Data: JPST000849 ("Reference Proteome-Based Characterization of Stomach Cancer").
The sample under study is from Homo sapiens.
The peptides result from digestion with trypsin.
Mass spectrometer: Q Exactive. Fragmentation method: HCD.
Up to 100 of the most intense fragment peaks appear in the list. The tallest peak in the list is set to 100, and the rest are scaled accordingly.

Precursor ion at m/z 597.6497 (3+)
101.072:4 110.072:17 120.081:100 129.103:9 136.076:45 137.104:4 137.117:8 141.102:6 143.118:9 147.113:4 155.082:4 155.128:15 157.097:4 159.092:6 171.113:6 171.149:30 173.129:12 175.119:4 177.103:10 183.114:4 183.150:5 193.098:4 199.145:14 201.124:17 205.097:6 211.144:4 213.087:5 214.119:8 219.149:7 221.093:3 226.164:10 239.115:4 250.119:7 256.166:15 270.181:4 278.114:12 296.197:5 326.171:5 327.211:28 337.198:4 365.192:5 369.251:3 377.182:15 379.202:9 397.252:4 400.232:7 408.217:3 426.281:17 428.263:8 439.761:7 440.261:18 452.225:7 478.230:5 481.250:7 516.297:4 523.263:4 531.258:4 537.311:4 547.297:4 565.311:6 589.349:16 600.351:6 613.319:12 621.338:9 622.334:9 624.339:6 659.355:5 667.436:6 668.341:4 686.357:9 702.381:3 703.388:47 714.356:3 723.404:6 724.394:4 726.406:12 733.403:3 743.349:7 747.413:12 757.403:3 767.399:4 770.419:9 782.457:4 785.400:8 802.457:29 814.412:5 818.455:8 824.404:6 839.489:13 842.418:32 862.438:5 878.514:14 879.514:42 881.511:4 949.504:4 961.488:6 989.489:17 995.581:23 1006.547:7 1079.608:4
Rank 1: VAGHSLGYGFVNYVTAK[+8.0142], 99%
PTMs: a heavy SILAC label on K17; Formula: C77[13C]6H123N19[15N]2O23; Calculated monoisotopic mass: 1789.9243 Da; Precursor error: +1.7 ppm; Explained intensity: 55%; Bond coverage: 14 of 16; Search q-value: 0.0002; Protein match: ELAV-like protein 1 (ELAVL1, Q15717); Species: Homo sapiens; Observed mass: 1789.927 Da; Stretches of unproven order: V1-A2, G3-H4
Peak labels: 110.07 is immonium H, 120.08 is immonium F, 136.08 is immonium Y, 137.12 is y1-H2O, 143.12 is a2, 155.13 is y1, 171.11 is b2, 173.13 is int(SL-CO), 177.10 is int(GF-CO), 183.11 is int(SL-H2O), 193.10 is int(GY-CO), 201.12 is int(SL), 205.10 is int(GF), 214.12 is int(VN), 221.09 is int(GY), 226.16 is y2, 250.12 is int(NY-CO), 278.11 is int(NY), 327.21 is y3, 337.20 is a4, 365.19 is b4, 377.18 is int(VNY), 426.28 is y4, 452.23 is b5, 478.23 is int(NYVT), 547.30 is b6-H2O, 565.31 is b6, 589.35 is y5, 622.33 is b7, 686.36 is y6-NH3, 703.39 is y6, 757.40 is a8, 785.40 is b8, 802.46 is y7, 824.40 is b9-H2O, 842.42 is b9, 961.49 is a10, 989.49 is b10, 1006.55 is y9